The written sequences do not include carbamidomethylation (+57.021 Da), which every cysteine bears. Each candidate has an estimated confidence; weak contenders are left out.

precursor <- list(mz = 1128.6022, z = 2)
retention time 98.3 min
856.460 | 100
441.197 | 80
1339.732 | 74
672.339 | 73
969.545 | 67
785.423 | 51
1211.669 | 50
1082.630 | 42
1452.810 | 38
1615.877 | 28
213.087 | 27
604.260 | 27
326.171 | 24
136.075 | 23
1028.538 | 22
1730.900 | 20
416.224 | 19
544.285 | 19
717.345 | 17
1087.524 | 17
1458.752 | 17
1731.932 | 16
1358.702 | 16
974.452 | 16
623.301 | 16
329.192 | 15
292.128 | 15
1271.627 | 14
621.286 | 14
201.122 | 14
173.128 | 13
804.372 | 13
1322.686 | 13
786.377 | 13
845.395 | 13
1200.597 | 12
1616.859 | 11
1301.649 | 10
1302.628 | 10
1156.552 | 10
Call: SLPDLDYLQELLAIQQSGPR
How sure: firm, 99%
Mass error: +4.5 ppm
Intensity explained: 81%
Backbone bonds with an ion: 14 of 19
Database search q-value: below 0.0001
Ion assignments: 136.075 [imm. Y] | 173.128 [a2] | 201.122 [b2] | 213.087 [int. PD] | 326.171 [int. LPD] | 329.192 [y3] | 416.224 [y4] | 441.197 [int. PDLD] | 544.285 [y5] | 604.260 [int. PDLDY] | 623.301 [b6-H2O] | 672.339 [y6] | 717.345 [int. PDLDYL] | 785.423 [y7] | 804.372 [b7] | 856.460 [y8] | 969.545 [y9] | 1028.538 [y18++] | 1082.630 [y10] | 1156.552 [b10-H2O] | 1211.669 [y11] | 1339.732 [y12] | 1452.810 [y13] | 1615.877 [y14] | 1730.900 [y15]

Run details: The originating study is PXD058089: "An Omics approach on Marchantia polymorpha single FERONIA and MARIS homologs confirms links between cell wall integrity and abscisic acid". Sample: Marchantia polymorpha. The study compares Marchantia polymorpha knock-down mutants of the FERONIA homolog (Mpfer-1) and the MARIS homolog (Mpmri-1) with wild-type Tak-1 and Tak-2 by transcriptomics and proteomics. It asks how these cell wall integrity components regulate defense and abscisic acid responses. Conditions of this sample: run type: fraction series; material: thallus with rhizoids; pooled conditions: Tak-1, Tak-2, Mpfer-1, Mpmri-1; extract: strong cation exchange fractionation; fraction: SCX fraction 8. Protein digestion was performed with trypsin. The instrument was Q Exactive Plus, and the fragmentation method was HCD.